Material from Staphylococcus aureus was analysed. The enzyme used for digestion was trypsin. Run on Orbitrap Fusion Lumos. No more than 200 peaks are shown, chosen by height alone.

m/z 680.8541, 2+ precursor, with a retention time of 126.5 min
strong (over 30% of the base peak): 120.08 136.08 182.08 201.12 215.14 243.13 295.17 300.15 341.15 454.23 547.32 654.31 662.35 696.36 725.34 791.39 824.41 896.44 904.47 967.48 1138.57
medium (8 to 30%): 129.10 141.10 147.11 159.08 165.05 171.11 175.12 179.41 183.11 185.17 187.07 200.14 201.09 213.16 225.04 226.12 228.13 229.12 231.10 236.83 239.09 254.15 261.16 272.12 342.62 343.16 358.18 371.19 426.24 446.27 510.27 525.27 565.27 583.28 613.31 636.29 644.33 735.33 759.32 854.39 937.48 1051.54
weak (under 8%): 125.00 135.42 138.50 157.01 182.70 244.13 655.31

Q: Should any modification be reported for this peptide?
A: No modifications to list.

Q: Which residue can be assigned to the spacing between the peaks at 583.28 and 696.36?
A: Peak-to-peak difference 113.08; matches leucine or isoleucine (L/I), residue mass 113.08.

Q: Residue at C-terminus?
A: It is tyrosine (Y).

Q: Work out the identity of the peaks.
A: y1+ +Y (182.08), y2+ +L (295.17), b2+ +LE (243.13), b5+ +PQD (583.28), b6+ +I (696.36), b8+ +AE (896.44), b9+ +A (967.48), b5-H2O+ (565.27), a2+ (215.14), internal AEA (272.12), internal DIA (300.15), internal PQD (341.15), internal AEAV (371.19), internal PQDI (454.23), internal PQDIA (525.27), internal PQDIAE (654.31), imm Y (136.08), internal PQDIAE 13C (655.31)

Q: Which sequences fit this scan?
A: LEPQDIAEAVLY
Certainty: secure, 99%

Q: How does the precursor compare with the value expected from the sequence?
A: Calculated m/z 680.8534 implies an error of +1.1 ppm.

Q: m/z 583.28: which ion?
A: m/z 583.28 is due to b5+, that is, the first 5 residues (LEPQD), charge 1+.

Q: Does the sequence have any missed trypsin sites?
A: No, none.

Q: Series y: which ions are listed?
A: y1 and y2.